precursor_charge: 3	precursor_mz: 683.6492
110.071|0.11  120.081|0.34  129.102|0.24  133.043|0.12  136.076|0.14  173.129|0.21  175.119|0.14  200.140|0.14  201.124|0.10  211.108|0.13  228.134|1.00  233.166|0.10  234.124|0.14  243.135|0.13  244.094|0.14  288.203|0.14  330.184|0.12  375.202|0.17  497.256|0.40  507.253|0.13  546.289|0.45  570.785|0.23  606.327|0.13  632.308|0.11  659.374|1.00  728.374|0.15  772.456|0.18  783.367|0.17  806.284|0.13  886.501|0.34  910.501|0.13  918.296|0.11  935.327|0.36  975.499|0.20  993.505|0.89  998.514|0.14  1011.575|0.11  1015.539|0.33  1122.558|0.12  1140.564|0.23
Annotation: Imm-C(cam) at 133.043, y1+ at 175.119, b2+ at 243.135, y2+ at 288.203, y5++ at 330.184, y4+ at 546.289, y5+ at 659.374, y6+ at 772.456, b6+ at 806.284, y7+ at 886.501, b7-NH3+ at 918.296, b7+ at 935.327, y8-NH3+ at 998.514, y8+ at 1015.539
Sequence: LEC[+57.0215]C[+57.0215]ENEVENIIEEIR (firm)
Modifications: carbamidomethylation on C3 and carbamidomethylation on C4; Calculated monoisotopic mass: 2047.9191 Da; Precursor mass error: +3.3 ppm; Intensity explained: 38%; Cleavages seen: 10 of 15; Protein match: NEDD8 ultimate buster 1 (Nub1, P54729); Protein positions: 49-64; Species: Mus musculus

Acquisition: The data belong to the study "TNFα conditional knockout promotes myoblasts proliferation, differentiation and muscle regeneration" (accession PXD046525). This one is from Mus musculus. Recorded for this sample: material: primary myoblasts; genotype: floxed control (Tnf flox); time: 2 days differentiation; extract: cytoplasmic protein fraction. For digestion, trypsin was used. Instrument: Orbitrap Exploris 480; fragmentation: HCD.